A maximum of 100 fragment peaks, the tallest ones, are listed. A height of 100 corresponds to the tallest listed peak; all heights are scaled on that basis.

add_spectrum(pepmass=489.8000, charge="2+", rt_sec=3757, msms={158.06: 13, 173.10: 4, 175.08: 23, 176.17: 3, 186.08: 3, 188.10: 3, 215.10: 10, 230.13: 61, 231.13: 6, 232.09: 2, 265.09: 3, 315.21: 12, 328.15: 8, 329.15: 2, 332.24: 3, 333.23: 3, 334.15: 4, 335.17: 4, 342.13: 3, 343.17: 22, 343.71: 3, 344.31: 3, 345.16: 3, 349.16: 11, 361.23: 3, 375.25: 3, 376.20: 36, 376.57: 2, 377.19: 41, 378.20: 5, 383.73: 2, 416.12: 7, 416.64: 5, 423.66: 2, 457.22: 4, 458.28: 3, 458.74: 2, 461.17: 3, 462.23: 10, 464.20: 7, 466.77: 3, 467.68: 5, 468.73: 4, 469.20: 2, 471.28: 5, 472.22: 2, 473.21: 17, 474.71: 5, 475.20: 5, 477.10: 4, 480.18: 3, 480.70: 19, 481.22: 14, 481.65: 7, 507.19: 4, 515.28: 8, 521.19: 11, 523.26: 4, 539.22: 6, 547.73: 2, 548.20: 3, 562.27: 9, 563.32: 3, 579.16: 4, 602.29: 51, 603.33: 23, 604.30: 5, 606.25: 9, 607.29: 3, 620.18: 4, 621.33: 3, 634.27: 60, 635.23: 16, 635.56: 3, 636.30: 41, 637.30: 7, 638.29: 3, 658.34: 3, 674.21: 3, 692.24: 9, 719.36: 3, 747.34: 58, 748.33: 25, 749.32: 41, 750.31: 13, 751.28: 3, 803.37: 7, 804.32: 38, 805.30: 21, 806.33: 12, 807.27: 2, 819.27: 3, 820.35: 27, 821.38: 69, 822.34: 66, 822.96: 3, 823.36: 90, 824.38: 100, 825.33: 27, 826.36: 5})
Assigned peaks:
175.08  y1
232.09  y2
345.16  y3
230.13  y4++
515.28  y5
602.29  y6
377.19  b1
464.20  b2
521.19  b3
634.27  b4
747.34  b5
804.32  b6
158.06  y1-NH3
215.10  y2-NH3
328.15  y3-NH3
349.16  a1
480.70  precursor-H2O++
378.20  b1 isotope
603.33  y6 isotope
635.23  b4 isotope
748.33  b5 isotope
805.30  b6 isotope
What it could be: {"[+229.1629]-FSGLLGR": "95%"}
Monoisotopic mass: 977.5861 Da | Precursor mass error: -0.7 ppm | Matched intensity: 38% | Measured neutral mass: 977.585 Da | Order not shown by the fragments: none

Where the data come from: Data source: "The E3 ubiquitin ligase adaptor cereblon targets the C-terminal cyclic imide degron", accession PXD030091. The study's record names Homo sapiens and Bos taurus. Sample conditions: strain: MM.1S; material: cells. The proteins were cleaved with trypsin. Note that the data were acquired on Orbitrap Fusion Lumos with CID fragmentation. MS2 resolution: low (0.5 m/z tolerance).